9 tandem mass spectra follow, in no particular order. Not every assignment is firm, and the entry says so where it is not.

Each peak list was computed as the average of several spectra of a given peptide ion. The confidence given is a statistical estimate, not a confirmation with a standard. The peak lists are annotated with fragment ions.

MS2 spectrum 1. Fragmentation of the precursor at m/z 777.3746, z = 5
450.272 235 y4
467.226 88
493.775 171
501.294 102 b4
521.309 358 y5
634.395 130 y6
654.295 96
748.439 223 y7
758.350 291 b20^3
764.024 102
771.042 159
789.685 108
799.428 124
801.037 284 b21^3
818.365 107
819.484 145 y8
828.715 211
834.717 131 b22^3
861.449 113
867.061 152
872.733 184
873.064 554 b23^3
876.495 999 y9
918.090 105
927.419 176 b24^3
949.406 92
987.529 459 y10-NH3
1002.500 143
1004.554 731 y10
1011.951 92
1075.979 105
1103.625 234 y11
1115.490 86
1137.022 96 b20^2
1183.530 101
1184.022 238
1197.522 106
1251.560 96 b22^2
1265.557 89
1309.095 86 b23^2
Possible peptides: {"LHHIMLDIHHAC(+57.02)VEHGGEGEQTN(+0.98)YVQGANIAGFVK": "90%"}
Theoretical neutral mass: 3881.8366 Da | Share of listed intensity explained: 66% | Protein's organism: Escherichia coli

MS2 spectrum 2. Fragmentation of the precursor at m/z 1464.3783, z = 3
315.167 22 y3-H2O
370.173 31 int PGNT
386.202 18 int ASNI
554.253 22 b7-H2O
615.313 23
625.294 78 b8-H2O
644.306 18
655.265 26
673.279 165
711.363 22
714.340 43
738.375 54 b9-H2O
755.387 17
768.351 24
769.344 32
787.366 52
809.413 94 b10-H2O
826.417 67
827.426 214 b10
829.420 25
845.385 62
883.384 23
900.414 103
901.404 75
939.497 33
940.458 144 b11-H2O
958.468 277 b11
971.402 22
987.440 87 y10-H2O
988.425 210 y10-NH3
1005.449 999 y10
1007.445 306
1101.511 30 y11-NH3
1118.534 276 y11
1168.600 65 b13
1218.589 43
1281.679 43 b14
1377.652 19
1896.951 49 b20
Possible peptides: {"LGEGSGAALAMPIIEAAC(+57.02)AIYNNMGELAASNIVLPGNTTSDLNS": "60%", "something else": "40%"}

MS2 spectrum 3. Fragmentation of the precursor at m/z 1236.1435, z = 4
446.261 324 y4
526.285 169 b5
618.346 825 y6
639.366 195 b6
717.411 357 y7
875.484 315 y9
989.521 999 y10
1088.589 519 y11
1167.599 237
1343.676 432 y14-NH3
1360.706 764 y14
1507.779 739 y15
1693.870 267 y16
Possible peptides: {"LDPVTLEVTKAIHNDLKPFGATIN(+0.98)N(+0.98)TTQTLWFGNTVNSAVTAIDAK": "20%", "LDPVTLEVTKAIHN(+0.98)DLKPFGATINN(+0.98)TTQTLWFGNTVNSAVTAIDAK": "20%", "LDPVTLEVTKAIHN(+0.98)DLKPFGATIN(+0.98)NTTQTLWFGNTVNSAVTAIDAK": "20%", "something else": "40%"}
The peaks do not settle the modification site.

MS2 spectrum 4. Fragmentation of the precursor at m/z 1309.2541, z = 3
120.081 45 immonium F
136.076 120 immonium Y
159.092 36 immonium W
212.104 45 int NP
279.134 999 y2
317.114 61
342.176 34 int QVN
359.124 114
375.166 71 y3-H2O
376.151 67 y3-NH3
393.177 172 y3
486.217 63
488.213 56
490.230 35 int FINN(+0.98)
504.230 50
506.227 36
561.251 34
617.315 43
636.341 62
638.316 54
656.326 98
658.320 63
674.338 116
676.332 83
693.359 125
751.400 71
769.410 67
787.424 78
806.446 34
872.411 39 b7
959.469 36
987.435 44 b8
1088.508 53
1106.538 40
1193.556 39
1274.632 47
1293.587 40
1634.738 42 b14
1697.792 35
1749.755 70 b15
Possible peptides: {"LGWSQYHDTGFINN(+0.98)N(+0.98)GPTHENQLGAGAFGGYQVNPY": "35%", "LGWSQYHDTGFIN(+0.98)NN(+0.98)GPTHENQLGAGAFGGYQVNPY": "20%", "something else": "45%"}
The peaks do not settle the modification site.

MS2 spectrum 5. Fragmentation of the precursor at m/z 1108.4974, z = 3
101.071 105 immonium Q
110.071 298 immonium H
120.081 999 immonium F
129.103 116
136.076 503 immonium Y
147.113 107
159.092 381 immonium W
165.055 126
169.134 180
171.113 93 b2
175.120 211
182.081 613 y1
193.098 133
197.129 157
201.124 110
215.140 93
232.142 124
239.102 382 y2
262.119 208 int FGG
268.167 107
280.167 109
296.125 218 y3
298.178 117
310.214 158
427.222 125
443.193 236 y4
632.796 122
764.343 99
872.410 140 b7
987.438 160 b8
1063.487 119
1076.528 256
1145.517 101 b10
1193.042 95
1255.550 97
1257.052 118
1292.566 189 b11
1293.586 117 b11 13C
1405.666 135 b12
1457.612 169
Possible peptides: {"LGWSQYHDTGFINNN(+0.98)GPTHENQLGAGAFGGY": "60%", "LGWSQYHDTGFINNNGPTHEN(+0.98)QLGAGAFGGY": "10%", "LGWSQYHDTGFINN(+0.98)NGPTHENQLGAGAFGGY": "10%", "LGWSQYHDTGFIN(+0.98)NNGPTHENQLGAGAFGGY": "5%"}
The peaks do not settle the modification site.
Protein's organism: Escherichia coli

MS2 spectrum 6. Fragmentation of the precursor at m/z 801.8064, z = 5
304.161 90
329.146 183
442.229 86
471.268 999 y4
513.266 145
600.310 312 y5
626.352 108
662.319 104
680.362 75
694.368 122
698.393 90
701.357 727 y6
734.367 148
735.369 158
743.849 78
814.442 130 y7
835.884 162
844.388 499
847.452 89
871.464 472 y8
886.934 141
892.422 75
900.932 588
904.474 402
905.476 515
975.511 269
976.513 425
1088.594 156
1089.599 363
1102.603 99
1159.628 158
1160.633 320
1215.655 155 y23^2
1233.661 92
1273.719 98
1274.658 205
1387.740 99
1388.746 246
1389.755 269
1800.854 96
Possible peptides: {"LFN(+0.98)N(+0.98)KPDEHLDYSNIPTVVFSHPPIGTVGLTEPQAR": "30%", "LFNN(+0.98)KPDEHLDYSN(+0.98)IPTVVFSHPPIGTVGLTEPQAR": "15%", "LFN(+0.98)NKPDEHLDYSN(+0.98)IPTVVFSHPPIGTVGLTEPQAR": "15%", "something else": "40%"}
The peaks do not settle the modification site.

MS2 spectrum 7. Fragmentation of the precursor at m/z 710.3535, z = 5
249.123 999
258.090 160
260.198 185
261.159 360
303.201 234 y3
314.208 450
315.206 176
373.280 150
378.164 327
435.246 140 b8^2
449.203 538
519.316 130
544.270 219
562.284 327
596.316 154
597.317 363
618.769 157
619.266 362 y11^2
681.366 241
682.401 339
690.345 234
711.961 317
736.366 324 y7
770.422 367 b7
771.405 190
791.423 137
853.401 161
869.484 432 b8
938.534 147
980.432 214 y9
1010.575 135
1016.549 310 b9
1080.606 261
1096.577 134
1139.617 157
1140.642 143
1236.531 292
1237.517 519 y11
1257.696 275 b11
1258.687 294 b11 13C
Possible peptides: {"LIRDSGQVFLQPLNPQYPMIPC(+57.02)N(+0.98)ESC(+57.02)SVVGK": "90%"}
Theoretical neutral mass: 3546.7309 Da | Share of listed intensity explained: 31%

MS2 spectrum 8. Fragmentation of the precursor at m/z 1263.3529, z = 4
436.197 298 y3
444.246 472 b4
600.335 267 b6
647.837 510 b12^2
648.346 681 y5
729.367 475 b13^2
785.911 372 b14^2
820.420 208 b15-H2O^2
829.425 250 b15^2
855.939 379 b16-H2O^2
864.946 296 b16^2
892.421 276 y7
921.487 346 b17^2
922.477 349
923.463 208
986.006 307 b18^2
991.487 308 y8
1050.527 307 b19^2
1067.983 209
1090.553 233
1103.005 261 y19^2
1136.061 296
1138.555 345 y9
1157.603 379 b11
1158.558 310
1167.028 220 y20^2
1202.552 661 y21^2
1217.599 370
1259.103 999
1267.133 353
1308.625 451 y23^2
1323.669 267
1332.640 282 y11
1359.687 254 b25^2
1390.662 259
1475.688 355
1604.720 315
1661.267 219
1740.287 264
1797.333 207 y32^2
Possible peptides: {"KVTDGVVTDEIHYLSAIEEGN(+0.98)YVIAQANSNLDEEGHFVEDLVTC(+57.02)R": "40%", "KVTDGVVTDEIHYLSAIEEGNYVIAQANSN(+0.98)LDEEGHFVEDLVTC(+57.02)R": "35%", "KVTDGVVTDEIHYLSAIEEGNYVIAQAN(+0.98)SNLDEEGHFVEDLVTC(+57.02)R": "25%"}
The peaks do not settle the modification site.
Protein's organism: Escherichia coli

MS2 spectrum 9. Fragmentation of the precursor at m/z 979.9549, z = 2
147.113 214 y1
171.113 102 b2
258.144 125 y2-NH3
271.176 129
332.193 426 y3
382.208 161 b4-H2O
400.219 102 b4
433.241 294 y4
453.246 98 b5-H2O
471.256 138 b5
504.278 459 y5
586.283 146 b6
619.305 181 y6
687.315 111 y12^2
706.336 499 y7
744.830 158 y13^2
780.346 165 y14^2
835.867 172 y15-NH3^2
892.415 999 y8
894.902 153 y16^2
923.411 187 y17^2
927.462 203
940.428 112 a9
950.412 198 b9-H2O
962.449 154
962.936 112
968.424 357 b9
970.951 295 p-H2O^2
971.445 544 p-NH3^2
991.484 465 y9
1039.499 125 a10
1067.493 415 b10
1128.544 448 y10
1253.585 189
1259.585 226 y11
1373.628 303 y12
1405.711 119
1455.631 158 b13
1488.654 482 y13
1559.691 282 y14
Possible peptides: {"LGTQAN(+0.98)NMHVWSDATGQK": "99%"}
Theoretical neutral mass: 1957.8952 Da | Share of listed intensity explained: 91% | Protein's organism: Escherichia coli

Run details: Source organism: Escherichia coli. The fragmentation method was HCD.